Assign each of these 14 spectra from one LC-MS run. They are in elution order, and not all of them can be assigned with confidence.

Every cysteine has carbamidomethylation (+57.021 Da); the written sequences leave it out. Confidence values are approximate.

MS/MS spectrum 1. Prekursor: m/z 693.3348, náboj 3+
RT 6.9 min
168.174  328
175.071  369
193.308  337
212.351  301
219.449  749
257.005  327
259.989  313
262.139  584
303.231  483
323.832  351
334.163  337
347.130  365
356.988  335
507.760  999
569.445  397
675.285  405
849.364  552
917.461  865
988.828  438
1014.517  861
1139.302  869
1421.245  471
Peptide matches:
1. SSSTDQKDSKPPEKATEDK [90%]
Mass error: +0.7 ppm | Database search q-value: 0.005 | Protein: Neurofilament heavy polypeptide (NEFH, P12036)
What each peak is: [(175.071, "b2"), (262.139, "y2"), (507.760, "y9^2"), (849.364, "b8"), (917.461, "y8"), (1014.517, "y9")]

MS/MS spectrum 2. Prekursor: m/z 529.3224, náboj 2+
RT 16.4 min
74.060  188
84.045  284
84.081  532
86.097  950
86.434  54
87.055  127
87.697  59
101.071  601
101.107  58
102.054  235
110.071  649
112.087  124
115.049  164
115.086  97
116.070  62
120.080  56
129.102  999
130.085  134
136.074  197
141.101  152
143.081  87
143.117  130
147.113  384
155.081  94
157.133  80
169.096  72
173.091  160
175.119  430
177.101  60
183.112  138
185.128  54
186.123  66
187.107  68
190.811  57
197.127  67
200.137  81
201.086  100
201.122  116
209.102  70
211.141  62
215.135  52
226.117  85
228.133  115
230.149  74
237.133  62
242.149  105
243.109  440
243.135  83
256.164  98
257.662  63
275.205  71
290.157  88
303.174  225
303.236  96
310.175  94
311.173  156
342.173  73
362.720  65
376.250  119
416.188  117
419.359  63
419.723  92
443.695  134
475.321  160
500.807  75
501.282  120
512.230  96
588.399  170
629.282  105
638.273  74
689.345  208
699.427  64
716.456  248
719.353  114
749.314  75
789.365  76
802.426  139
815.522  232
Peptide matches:
1. GGQVQIVTKK [99%]
Mass error: +1.0 ppm | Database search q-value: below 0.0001 | Protein: Microtubule-associated protein 2 (MAP2, P11137)
What each peak is: [(74.060, "Imm-T"), (84.045, "Imm-Q-17"), (84.081, "Imm-K-17"), (86.097, "Imm-L/I"), (87.055, "a2"), (101.071, "Imm-Q"), (101.107, "Imm-K"), (115.049, "b2"), (129.102, "y1-18"), (130.085, "y1-17"), (147.113, "y1"), (243.109, "b3"), (275.205, "y2"), (342.173, "b4"), (376.250, "y3"), (475.321, "y4"), (500.807, "y9^2"), (588.399, "y5"), (699.427, "y6-17"), (716.456, "y6"), (815.522, "y7")]

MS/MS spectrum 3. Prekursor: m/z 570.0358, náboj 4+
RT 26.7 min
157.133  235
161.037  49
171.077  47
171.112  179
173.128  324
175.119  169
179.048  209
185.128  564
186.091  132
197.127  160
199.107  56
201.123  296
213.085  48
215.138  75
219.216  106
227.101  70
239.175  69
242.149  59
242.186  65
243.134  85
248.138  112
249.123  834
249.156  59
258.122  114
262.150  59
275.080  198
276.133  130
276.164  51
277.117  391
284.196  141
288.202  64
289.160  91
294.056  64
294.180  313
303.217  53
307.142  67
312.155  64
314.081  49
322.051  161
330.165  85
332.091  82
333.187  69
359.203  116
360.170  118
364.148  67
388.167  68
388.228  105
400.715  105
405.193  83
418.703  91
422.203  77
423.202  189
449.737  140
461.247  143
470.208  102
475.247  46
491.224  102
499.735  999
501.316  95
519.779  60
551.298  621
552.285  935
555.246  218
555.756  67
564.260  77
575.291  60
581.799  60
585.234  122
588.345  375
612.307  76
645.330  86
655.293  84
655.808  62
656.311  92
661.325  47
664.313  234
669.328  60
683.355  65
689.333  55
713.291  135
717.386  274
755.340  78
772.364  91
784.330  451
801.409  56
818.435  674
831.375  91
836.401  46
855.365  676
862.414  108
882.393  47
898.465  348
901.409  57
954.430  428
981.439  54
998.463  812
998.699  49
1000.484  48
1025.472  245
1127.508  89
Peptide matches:
1. TPIIEEEQNNAANTQKHPSR [90%]
Mass error: -0.2 ppm | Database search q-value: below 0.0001 | Protein: Oxidation resistance protein 1 (OXR1, Q8N573)
What each peak is: [(171.112, "a2"), (175.119, "y1"), (199.107, "b2"), (262.150, "y2"), (284.196, "a3"), (294.180, "b3-18"), (359.203, "y3"), (475.247, "y8-18^2"), (519.779, "y9^2"), (612.307, "y11^2"), (669.328, "y12^2"), (683.355, "b6"), (862.414, "y15^2")]

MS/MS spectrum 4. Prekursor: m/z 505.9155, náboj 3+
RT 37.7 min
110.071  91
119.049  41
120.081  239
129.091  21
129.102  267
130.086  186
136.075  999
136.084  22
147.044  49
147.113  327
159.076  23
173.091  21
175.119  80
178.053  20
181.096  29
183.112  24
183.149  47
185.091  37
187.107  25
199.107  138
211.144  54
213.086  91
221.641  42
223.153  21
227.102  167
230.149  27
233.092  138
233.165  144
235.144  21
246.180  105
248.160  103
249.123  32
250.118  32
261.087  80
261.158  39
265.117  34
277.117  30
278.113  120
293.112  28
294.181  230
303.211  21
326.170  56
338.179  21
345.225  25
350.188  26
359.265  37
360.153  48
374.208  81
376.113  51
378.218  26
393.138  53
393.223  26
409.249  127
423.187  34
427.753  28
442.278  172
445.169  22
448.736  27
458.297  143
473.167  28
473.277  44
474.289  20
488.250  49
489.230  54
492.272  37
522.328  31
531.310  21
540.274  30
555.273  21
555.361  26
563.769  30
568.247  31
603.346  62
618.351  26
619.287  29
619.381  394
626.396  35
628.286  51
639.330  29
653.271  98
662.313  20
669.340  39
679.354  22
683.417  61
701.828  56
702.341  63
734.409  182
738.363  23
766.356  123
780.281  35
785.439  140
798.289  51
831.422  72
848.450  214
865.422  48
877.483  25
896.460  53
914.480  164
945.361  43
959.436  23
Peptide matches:
1. LFEETGHEDPITK [99%]
Mass error: -0.4 ppm | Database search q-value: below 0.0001 | Protein: Prolyl endopeptidase-like (PREPL, Q4J6C6)
What each peak is: [(110.071, "Imm-H"), (120.081, "Imm-F"), (129.102, "y1-18"), (130.086, "y1-17"), (147.113, "y1"), (230.149, "y2-18"), (233.165, "a2"), (248.160, "y2"), (261.158, "b2"), (448.736, "y8^2"), (458.297, "y4"), (563.769, "y10^2"), (619.287, "y11-18^2"), (628.286, "y11^2"), (701.828, "y12^2"), (896.460, "y8")]

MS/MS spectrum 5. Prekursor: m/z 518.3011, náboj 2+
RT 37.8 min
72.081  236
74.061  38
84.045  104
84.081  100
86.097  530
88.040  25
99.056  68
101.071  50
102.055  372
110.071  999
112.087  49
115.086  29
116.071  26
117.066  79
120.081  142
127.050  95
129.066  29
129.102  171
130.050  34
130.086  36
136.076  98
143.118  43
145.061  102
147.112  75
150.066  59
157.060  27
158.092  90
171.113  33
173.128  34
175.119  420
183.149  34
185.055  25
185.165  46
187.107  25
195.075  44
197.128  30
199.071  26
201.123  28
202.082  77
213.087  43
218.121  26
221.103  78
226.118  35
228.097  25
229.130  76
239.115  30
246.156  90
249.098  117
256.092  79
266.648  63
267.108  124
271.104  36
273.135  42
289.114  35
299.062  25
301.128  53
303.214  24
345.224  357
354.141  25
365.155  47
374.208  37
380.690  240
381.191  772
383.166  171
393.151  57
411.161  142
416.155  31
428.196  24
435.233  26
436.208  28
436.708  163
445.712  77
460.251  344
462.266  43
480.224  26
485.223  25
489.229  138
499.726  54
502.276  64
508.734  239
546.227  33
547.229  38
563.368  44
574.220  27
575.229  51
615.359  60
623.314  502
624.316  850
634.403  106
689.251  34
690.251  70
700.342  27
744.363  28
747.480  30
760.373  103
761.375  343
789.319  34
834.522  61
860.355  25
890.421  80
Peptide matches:
1. SNSLAFIKR [90%]
Mass error: +0.4 ppm | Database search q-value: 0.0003 | Protein: Cytoplasmic dynein 1 heavy chain 1 (DYNC1H1, Q14204)
What each peak is: [(84.081, "Imm-K-17"), (86.097, "Imm-L/I"), (112.087, "Imm-R-17"), (120.081, "Imm-F"), (158.092, "y1-17"), (175.119, "y1"), (185.055, "b2-17"), (202.082, "b2"), (271.104, "b3-18"), (289.114, "b3"), (303.214, "y2"), (563.368, "y4"), (634.403, "y5"), (747.480, "y6"), (834.522, "y7")]

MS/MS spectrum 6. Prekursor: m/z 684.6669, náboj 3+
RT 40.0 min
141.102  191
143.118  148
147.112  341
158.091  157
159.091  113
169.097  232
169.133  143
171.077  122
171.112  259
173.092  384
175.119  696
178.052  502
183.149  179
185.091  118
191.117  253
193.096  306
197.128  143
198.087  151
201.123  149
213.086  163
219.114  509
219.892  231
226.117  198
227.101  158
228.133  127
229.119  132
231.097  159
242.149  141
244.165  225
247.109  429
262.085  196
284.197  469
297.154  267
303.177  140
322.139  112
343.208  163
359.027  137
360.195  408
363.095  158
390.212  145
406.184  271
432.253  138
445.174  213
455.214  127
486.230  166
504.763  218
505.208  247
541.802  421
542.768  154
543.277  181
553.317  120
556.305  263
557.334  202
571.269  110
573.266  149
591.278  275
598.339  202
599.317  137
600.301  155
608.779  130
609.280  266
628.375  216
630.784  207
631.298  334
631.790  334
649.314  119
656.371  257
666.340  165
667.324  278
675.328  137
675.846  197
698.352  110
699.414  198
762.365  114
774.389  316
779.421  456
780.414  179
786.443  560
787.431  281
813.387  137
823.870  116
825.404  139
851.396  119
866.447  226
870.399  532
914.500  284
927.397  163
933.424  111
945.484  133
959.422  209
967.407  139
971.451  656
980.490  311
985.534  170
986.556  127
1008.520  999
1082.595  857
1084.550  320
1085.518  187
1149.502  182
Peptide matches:
1. TCKDPIEDINSPEHIQR [90%]
Mass error: +2.3 ppm | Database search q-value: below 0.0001 | Protein: Gamma-aminobutyric acid type B receptor subunit 2 (GABBR2, O75899)
What each peak is: [(158.091, "y1-17"), (175.119, "y1"), (262.085, "b2"), (303.177, "y2"), (390.212, "y6^2"), (505.208, "b4"), (553.317, "y4"), (774.389, "y13^2"), (779.421, "y6"), (866.447, "y7"), (959.422, "b8"), (980.490, "y8")]

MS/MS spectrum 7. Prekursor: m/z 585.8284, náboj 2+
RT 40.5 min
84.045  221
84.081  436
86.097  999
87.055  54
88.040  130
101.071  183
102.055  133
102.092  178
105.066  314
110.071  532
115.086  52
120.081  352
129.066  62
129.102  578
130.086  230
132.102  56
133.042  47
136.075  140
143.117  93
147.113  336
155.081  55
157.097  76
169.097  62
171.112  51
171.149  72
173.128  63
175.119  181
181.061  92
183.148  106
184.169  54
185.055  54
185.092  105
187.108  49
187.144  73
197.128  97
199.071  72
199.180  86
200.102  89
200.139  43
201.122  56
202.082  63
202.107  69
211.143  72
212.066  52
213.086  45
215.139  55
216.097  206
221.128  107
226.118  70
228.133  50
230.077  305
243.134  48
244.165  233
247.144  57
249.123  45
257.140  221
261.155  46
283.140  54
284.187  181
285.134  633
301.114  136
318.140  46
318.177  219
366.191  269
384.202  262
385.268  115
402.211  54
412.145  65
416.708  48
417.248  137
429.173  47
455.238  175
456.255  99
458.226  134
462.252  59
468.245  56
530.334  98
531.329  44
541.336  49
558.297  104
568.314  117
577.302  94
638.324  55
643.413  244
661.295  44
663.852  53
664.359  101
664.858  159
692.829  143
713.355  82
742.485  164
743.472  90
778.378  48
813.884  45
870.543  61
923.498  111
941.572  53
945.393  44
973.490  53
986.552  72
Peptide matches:
1. SPSQQEILLR [85%]
Mass error: +1.5 ppm | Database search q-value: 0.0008 | Protein: Diacylglycerol lipase-alpha (DAGLA, Q9Y4D2)
What each peak is: [(84.045, "Imm-E-18"), (86.097, "Imm-L/I"), (101.071, "Imm-Q"), (102.055, "Imm-E"), (157.097, "a2"), (175.119, "y1"), (185.092, "b2"), (643.413, "y5"), (986.552, "y8")]

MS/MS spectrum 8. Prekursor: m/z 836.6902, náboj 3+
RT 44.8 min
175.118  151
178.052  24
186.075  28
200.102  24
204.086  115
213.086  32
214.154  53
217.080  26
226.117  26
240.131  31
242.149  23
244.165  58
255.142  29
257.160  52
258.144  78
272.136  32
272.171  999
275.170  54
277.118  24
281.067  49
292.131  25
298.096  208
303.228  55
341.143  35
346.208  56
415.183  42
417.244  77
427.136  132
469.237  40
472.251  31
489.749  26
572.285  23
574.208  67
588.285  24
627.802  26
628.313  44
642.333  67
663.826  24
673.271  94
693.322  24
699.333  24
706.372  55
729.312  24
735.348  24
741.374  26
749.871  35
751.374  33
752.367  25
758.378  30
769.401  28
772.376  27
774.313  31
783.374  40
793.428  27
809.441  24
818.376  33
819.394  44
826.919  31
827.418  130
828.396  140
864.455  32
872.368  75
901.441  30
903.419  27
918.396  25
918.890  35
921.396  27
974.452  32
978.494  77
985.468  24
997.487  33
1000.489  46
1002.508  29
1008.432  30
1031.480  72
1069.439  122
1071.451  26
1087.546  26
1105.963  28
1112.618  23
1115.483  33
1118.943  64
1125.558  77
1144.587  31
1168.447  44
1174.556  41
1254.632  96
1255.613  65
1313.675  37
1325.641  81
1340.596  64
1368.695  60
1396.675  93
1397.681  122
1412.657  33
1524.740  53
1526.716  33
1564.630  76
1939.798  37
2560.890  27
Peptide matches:
1. CHEFVTFSCPGADKGPDTDDPR [99%]
Mass error: +0.2 ppm | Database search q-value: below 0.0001 | Protein: Protein kinase C alpha type (PRKCA, P17252)
What each peak is: [(175.118, "y1"), (226.117, "int. PGA"), (255.142, "y2-17"), (272.171, "y2"), (298.096, "b2"), (341.143, "int. PGAD"), (427.136, "b3"), (469.237, "int. PGADK"), (574.208, "b4"), (673.271, "b5"), (774.313, "b6"), (872.368, "y8"), (918.396, "y17^2"), (918.890, "y17^2 iso1"), (921.396, "b7"), (1000.489, "y9"), (1008.432, "b8"), (1115.483, "y10"), (1118.943, "b20^2"), (1168.447, "b9"), (1340.596, "y13")]
Probable second peptide in the scan: AATSRYTLNFEAAQK, charge 2, m/z 835.93; its peaks: y2 275.170, y3 346.208, y4 417.244, b7 751.374, b8 864.455, b9 978.494, b10 1125.558, b12 1325.641, b13 1396.675, b14 1524.740

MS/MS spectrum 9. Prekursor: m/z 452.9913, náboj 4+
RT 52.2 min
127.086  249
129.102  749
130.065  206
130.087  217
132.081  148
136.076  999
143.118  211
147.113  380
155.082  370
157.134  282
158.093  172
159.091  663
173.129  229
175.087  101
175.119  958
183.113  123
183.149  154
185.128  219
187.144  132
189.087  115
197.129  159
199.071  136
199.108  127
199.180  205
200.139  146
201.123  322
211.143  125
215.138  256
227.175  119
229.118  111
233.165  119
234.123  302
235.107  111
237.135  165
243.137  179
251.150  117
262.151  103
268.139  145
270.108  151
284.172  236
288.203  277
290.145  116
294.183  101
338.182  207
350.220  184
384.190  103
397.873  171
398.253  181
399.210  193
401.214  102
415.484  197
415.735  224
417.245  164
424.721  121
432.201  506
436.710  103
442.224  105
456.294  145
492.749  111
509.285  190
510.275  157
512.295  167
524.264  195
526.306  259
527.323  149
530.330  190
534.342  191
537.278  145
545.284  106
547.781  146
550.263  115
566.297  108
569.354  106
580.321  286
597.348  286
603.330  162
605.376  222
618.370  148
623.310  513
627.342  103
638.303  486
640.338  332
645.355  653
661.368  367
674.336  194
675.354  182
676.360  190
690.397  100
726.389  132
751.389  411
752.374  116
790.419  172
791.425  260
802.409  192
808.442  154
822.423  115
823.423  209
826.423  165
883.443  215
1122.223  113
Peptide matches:
1. QRLQALDTGWNELHK [99%]
Mass error: +1.7 ppm | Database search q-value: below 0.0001 | Protein: Spectrin beta chain, non-erythrocytic 1 (SPTBN1, Q01082)
What each peak is: [(129.102, "y1-18"), (130.087, "y1-17"), (147.113, "y1"), (159.091, "Imm-W"), (268.139, "b2-17"), (284.172, "y2"), (398.253, "b3"), (442.224, "y7^2"), (492.749, "y8^2"), (509.285, "b4-17"), (526.306, "b4"), (550.263, "y9^2"), (569.354, "a5"), (580.321, "b5-17"), (597.348, "b5"), (623.310, "y5-17"), (640.338, "y5"), (826.423, "y6"), (883.443, "y7")]
Probable second peptide in the scan: VHLLAAEGLYDR, charge 3, m/z 452.91; its peaks: y1 175.119, b2 237.135, y2 290.145, b3 350.220, b5 534.342, y4 566.297, b6 605.376

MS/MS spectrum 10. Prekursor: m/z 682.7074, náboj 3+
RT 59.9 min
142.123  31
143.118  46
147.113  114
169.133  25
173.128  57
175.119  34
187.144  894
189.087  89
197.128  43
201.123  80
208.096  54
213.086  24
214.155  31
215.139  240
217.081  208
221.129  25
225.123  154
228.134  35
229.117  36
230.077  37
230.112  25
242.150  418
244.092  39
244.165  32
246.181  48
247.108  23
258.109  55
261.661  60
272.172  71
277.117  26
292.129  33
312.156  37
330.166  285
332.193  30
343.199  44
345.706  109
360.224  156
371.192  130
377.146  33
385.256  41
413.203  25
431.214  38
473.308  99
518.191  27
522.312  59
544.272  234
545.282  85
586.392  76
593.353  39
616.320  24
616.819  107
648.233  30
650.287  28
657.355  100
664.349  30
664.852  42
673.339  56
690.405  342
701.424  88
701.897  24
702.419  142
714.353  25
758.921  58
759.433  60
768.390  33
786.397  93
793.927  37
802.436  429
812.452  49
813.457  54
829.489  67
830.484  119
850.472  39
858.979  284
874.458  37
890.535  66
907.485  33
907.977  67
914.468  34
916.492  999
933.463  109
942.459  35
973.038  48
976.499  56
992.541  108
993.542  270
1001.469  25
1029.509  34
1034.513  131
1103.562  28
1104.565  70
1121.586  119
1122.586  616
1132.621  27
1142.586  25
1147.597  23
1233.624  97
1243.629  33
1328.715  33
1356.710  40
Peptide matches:
1. TLDISNNRLESLPAHLPR [99%]
Mass error: -0.7 ppm | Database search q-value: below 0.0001 | Protein: Oligodendrocyte-myelin glycoprotein (OMG, P23515)
What each peak is: [(173.128, "int. IS-28"), (175.119, "y1"), (187.144, "a2"), (189.087, "int. ES-28"), (197.128, "b2-18"), (201.123, "int. IS"), (215.139, "b2"), (217.081, "int. ES"), (229.117, "int. LD"), (261.661, "y4^2"), (272.172, "y2"), (312.156, "b3-18"), (330.166, "b3"), (345.706, "y6^2"), (385.256, "y3"), (522.312, "y4"), (593.353, "y5"), (690.405, "y6"), (701.897, "y12^2"), (758.921, "y13^2"), (793.927, "y14-17^2"), (802.436, "y14^2"), (850.472, "y15-17^2"), (858.979, "y15^2"), (907.485, "y16-18^2"), (907.977, "y16-17^2"), (914.468, "b8"), (916.492, "y16^2"), (973.038, "y17^2"), (1243.629, "b11"), (1328.715, "a12"), (1356.710, "b12")]

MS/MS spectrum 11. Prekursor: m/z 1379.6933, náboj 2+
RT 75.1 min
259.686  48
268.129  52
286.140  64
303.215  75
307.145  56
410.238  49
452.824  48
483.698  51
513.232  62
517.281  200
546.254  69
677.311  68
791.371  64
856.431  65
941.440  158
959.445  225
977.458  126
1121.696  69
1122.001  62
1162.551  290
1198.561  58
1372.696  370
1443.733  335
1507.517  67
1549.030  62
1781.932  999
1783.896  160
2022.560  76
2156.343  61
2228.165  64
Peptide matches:
1. GSTPTSPYSVPQIAPLPSSTLCPICK [90%]
Mass error: +0.1 ppm | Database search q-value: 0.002 | Protein: Protein bassoon (BSN, Q9UPA5)
What each peak is: [(268.129, "int. STP-18"), (286.140, "int. STP"), (307.145, "y2"), (410.238, "int. PQIA"), (513.232, "b6-18"), (517.281, "y4"), (546.254, "int. PTSPY"), (677.311, "y5"), (959.445, "b10-18"), (977.458, "b10"), (1162.551, "y10"), (1372.696, "y12"), (1443.733, "y13"), (1781.932, "y16"), (2228.165, "y20")]

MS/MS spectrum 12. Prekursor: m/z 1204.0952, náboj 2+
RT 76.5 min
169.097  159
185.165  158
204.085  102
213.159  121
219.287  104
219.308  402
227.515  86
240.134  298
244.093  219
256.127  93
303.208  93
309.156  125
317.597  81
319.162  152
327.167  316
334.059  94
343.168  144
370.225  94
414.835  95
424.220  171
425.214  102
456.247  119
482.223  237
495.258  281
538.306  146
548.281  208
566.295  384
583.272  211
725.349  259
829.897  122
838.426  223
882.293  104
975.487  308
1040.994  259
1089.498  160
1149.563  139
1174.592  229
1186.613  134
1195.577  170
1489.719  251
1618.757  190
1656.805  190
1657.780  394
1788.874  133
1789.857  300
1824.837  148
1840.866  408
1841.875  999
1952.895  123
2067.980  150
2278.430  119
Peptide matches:
1. LVQDYGLESEVAQHLAATYGDK [99%]
Mass error: +2.3 ppm | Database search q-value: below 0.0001 | Protein: Glycerol-3-phosphate dehydrogenase, mitochondrial (GPD2, P43304)
What each peak is: [(185.165, "a2"), (213.159, "b2"), (319.162, "y3"), (456.247, "b4"), (482.223, "y4"), (583.272, "y5"), (725.349, "y7"), (838.426, "y8"), (975.487, "y9"), (1089.498, "y20-17^2"), (1174.592, "y11"), (1195.577, "precursor-17^2"), (1489.719, "y14"), (1618.757, "y15"), (1788.874, "y17")]

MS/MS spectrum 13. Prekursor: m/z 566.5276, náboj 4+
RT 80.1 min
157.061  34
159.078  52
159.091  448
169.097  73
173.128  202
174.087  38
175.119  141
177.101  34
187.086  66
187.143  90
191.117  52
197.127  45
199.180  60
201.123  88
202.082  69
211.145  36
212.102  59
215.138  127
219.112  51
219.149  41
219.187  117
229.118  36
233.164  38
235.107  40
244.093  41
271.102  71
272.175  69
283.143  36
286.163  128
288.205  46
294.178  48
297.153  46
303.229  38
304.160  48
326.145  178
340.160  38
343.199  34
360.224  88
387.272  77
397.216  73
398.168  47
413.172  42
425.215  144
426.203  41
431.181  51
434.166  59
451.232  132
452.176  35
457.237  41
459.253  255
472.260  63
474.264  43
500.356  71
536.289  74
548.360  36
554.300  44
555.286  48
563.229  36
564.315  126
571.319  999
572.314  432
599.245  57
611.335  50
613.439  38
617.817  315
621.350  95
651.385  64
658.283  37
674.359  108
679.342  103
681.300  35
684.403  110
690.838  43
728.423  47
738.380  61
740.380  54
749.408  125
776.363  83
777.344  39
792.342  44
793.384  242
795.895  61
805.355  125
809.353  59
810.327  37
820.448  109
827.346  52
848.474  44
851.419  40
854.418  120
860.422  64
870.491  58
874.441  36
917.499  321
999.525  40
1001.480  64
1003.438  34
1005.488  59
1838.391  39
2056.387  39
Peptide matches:
1. SIDDLEDQLYQQLEQNRR [90%]
Mass error: -2.8 ppm | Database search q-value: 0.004 | Protein: Isoform 5 of Tropomyosin alpha-1 chain (TPM1, P09493-5)
What each peak is: [(173.128, "a2"), (175.119, "y1"), (201.123, "b2"), (413.172, "b4-18"), (431.181, "b4"), (472.260, "y7^2"), (536.289, "y8^2"), (617.817, "y9^2"), (674.359, "y10^2"), (738.380, "y11^2"), (795.895, "y12^2"), (851.419, "y13-18^2"), (860.422, "y13^2")]
Probable second peptide in the scan: NSSYFVEWIPNNVK, charge 3, m/z 566.28; its peaks: b2 202.082, y3 360.224, b4 452.176, y4 474.264, y5 571.319, b5 599.245, y6 684.403, y8 999.525

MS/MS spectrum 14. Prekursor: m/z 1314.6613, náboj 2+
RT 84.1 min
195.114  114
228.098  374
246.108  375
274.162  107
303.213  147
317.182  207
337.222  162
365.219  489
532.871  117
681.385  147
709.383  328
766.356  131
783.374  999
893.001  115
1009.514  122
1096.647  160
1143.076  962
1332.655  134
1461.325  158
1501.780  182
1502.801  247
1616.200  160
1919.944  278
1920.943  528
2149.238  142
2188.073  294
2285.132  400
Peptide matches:
1. SSAVPPGLPVYLDLCYIPNHSNSK [60%]
What each peak is: [(228.098, "b3-18"), (246.108, "b3"), (365.219, "int. AVPP"), (709.383, "b8"), (766.356, "y7-17"), (783.374, "y7"), (1332.655, "y11"), (1919.944, "y16"), (1920.943, "y16 iso1")]

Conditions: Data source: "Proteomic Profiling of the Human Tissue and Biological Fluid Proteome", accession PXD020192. Species of origin: Homo sapiens. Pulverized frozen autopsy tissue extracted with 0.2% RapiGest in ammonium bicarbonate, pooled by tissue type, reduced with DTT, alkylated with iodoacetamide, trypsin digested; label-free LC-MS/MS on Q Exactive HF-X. Sample conditions: material: frontal cortex; clinical group: normal. Proteins were cut into peptides with trypsin. MS2 fragmentation method: HCD.